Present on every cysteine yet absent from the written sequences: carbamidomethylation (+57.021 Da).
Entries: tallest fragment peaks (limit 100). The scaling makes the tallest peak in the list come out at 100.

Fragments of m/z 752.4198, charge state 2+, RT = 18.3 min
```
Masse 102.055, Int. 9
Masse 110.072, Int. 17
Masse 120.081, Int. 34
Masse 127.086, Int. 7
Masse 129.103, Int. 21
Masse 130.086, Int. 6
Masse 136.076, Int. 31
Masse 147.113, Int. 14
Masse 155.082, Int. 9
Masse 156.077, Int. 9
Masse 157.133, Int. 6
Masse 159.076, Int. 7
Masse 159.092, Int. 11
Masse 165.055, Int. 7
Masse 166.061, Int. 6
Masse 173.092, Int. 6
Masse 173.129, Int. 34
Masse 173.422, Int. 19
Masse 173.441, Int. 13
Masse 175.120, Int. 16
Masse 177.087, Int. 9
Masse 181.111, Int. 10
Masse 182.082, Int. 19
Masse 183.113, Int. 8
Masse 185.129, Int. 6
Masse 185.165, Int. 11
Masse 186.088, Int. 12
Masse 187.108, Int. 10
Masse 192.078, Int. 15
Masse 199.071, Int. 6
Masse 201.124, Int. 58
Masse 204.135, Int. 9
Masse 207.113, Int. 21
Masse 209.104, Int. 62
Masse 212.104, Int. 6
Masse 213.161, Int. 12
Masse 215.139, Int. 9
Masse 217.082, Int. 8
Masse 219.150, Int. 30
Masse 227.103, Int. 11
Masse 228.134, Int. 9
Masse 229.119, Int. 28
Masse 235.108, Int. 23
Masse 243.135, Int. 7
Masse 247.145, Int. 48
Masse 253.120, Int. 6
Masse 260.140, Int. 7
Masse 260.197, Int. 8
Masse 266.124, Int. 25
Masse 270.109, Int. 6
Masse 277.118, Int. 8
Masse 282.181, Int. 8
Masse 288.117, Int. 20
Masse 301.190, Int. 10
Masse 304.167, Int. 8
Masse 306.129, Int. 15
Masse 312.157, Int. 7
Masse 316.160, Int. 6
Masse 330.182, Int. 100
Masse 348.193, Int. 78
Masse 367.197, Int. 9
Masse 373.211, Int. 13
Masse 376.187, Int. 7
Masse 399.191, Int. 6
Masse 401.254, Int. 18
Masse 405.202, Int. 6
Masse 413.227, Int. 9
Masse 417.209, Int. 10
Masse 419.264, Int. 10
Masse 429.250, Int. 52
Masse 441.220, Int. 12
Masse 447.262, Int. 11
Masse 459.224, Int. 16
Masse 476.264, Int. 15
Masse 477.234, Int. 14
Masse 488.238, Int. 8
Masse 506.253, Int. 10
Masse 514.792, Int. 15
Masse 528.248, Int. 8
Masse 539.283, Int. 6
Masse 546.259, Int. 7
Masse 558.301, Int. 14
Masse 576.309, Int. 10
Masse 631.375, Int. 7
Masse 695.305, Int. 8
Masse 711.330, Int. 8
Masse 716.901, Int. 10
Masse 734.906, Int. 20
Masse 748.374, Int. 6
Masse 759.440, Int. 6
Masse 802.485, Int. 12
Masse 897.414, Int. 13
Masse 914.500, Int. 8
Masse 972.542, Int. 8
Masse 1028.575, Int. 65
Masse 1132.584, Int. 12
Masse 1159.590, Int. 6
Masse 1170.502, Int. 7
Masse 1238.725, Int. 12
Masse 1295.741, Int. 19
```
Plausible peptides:
* AHGPIPETGSVVIAR - 90%
PTMs: none | Molecular formula: C66H110N20O20 | Share of listed intensity explained: 19% | Bond coverage: 6 of 14 | Precursor neutral mass: 1502.825 Da | Stretches of unproven order: P4-I5, P6-E7, T8-A14
Marked peaks:
1028.575  y10
209.104  b2
266.124  b3
1295.741  y13
110.072  immonium H
175.120  y1
476.264  b5
514.792  y10++
1238.725  y12
802.485  y8
716.901  y14++
181.111  a2
102.055  immonium E
914.500  y9-NH3

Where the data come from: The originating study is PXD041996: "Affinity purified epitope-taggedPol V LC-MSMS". The sample was sourced from Arabidopsis thaliana. For digestion, trypsin was used. Instrument = Q Exactive; fragmentation = HCD.